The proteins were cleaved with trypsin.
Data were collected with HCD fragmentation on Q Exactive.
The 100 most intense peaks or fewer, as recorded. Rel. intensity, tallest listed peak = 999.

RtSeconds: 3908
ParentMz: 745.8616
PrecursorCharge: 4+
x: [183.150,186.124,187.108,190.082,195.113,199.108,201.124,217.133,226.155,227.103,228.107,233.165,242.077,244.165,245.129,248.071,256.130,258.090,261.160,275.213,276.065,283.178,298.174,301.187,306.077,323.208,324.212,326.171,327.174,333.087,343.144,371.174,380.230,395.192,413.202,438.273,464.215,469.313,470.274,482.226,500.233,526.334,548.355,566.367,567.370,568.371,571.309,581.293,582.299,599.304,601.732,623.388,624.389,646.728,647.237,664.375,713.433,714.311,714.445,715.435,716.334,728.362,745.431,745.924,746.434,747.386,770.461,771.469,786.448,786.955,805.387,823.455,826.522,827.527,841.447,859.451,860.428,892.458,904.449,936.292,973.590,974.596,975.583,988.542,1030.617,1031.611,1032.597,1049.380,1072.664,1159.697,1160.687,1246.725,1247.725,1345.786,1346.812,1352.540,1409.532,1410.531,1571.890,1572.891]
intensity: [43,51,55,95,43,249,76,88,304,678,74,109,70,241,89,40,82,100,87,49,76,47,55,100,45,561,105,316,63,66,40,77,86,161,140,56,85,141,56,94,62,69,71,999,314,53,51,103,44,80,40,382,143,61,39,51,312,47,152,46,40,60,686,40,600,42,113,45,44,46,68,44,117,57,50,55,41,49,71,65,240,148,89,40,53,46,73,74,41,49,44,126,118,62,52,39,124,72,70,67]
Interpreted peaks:
y5	566.37
int. PPK	323.21
int. VPE	326.17
y5 isotope	567.37
y6	713.43
y2-H2O	226.16
y2	244.17
y8	973.59
y8 isotope	974.60
y4	469.31
int. PEVS	413.20
y11	1246.73
b11	1409.53
y11 isotope	1247.73
y7	826.52
int. PPK isotope	324.21
int. PEVSSV	599.30
int. PC[+57.0215]I	371.17
b2	276.07
b8	1049.38
b11 isotope	1410.53
y14	1571.89
y14 isotope	1572.89
b3	333.09
b7	936.29
int. VPE isotope	327.17
y12	1345.79
int. PEVSS	500.23
b10-H2O++	646.73
y7 isotope	827.53
y5 2nd isotope	568.37
y10	1159.70
y14++ isotope	786.96
y14++	786.45
y9	1072.66
a2	248.07
Candidate: DC[+57.0215]GC[+57.0215]K[+58.0055]PC[+57.0215]IC[+57.0215]TVPEVSSVFIFPPKPK (confidence 70%)
Neutral mass: 2979.417 Da